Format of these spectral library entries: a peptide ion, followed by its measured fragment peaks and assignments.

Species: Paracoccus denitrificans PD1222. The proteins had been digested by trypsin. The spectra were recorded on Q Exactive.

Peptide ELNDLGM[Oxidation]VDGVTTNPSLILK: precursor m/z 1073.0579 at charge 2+
169.134 | 1139
175.119 | 2612
197.128 | 2339
215.139 | 2703 a2
225.124 | 1644 b2-H2O
230.078 | 3062 ND internal
233.131 | 1218
243.134 | 1418 b2
260.198 | 3599 y2
279.134 | 1126
328.151 | 3804
339.167 | 4155 b3-H2O
343.162 | 3496 LND internal
373.282 | 5039 y3
441.234 | 3440
454.194 | 8506 b4-H2O
455.189 | 1279
472.203 | 5488 b4
473.285 | 1400
554.320 | 2881
567.279 | 1371 b5-H2O
607.277 | 1218
624.301 | 3655 b6-H2O
639.386 | 1136
670.450 | 10000 y6
771.334 | 2810 b7-H2O
784.494 | 3120 y7
871.403 | 1160
885.542 | 1350 y8
986.588 | 9434 y9
1085.653 | 1200 y10
1142.687 | 7441 y11
1257.712 | 9814 y12
1356.774 | 5405 y13
1444.719 | 1158
1460.725 | 4829
1496.834 | 4214 y15-CH4SO
1560.836 | 5396 y15
1561.844 | 6401 y15 isotope
1780.827 | 1168
Confidence: near certain, 99%

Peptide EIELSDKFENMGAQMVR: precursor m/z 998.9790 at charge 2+
175.119 | 5208 y1
197.129 | 1397
207.676 | 1179
215.140 | 7361 a2
225.123 | 2125 b2-H2O
227.396 | 2174
243.134 | 5561 b2
354.169 | 1541 b3-H2O
372.176 | 10000 b3
405.225 | 1949 y3
526.239 | 1623
639.324 | 4393
661.345 | 5349 y6
792.385 | 1771 y7
813.392 | 2350 y14²⁺
877.916 | 1451 y15²⁺
906.425 | 1629 y8
907.424 | 1812 y8 isotope
989.967 | 4352 prec-H2O²⁺
1035.470 | 5449 y9
1182.539 | 9526 y10
1310.626 | 4331 y11
1425.673 | 2052 y12
1512.690 | 6405 y13
1513.718 | 2525
Confidence: near certain, 99%

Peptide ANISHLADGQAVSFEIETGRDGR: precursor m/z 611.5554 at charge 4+
171.113 | 408
175.119 | 417 y1
185.165 | 8179
186.088 | 1090 b2
191.118 | 836
207.114 | 410
213.160 | 6299
219.113 | 449
232.141 | 4197 y2
235.108 | 356
284.197 | 2981
347.168 | 1188 y3
403.271 | 395
448.734 | 558
452.235 | 641 y8²⁺
462.194 | 843
496.232 | 310
499.263 | 1381
504.250 | 399 b10²⁺
516.757 | 735 y9²⁺
539.768 | 329 b11²⁺
575.279 | 1254
584.352 | 930
590.292 | 1317 y10²⁺
633.808 | 4341 y11²⁺
683.342 | 1537 y12²⁺
704.322 | 1252
707.383 | 292 b7
718.862 | 946 y13²⁺
773.347 | 313 y7-NH3
791.354 | 4836
822.409 | 443 b8
879.438 | 367 b9
938.423 | 3435
991.455 | 367
1007.491 | 698 b10
1009.460 | 10000
1035.480 | 535
1078.529 | 622 b11
1108.532 | 847
Confidence: near certain, 99%

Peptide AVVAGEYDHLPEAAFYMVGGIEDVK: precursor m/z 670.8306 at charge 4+
185.129 | 917
201.123 | 814
203.122 | 885
219.113 | 724 AF internal
229.119 | 2020
246.182 | 2822 y2
270.182 | 2229 b3
300.156 | 933 GIE internal
341.218 | 776 b4
342.202 | 1512
361.208 | 862 y3
371.193 | 843
490.253 | 1360 y4
542.245 | 928
543.276 | 694
571.273 | 1149
577.762 | 958
627.298 | 900
641.312 | 998 b12²⁺
660.359 | 2512 y6
661.351 | 793
663.320 | 840
676.827 | 2101 b13²⁺
712.350 | 1412 b14²⁺
717.379 | 10000 y7
816.447 | 3945 y8
858.493 | 2810
885.413 | 717
927.409 | 735
929.537 | 2954
947.488 | 2169 y9
1000.570 | 1696
1055.513 | 1102 b10
1083.469 | 1166
1110.547 | 905 y10
1111.547 | 965 y10 isotope
1154.521 | 775
1253.604 | 1002
1254.586 | 803
1423.691 | 2014 b14
Confidence: near certain, 99%

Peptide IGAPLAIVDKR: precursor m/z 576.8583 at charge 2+
84.082 | 724 imm. K-NH3
86.097 | 8076 imm. L/I
110.072 | 1177
120.081 | 932
129.102 | 1382
136.076 | 633
143.118 | 906 a2
147.113 | 861
169.098 | 972 AP internal
171.113 | 7456 b2
175.119 | 3477 y1
183.149 | 4751 PL-CO internal
197.129 | 914
211.144 | 3408 PL internal
230.114 | 582
242.150 | 2101 b3
258.146 | 587
276.156 | 860
277.158 | 877
282.181 | 2864 APL internal
303.214 | 10000 y2
329.194 | 930
339.203 | 1030 b4
392.185 | 665
395.266 | 835 PLAI internal
400.230 | 649 y3-H2O
410.240 | 852
418.242 | 711 y3
456.288 | 9922 y8²⁺
491.808 | 959 y9²⁺
517.309 | 2314 y4
520.317 | 697 y10²⁺
523.325 | 749 b6
609.362 | 967 PLAIVD internal
628.342 | 1061
630.393 | 3035 y5
701.431 | 6528 y6
814.514 | 2568 y7
911.566 | 4224 y8
1039.624 | 1635 y10
Confidence: near certain, 99%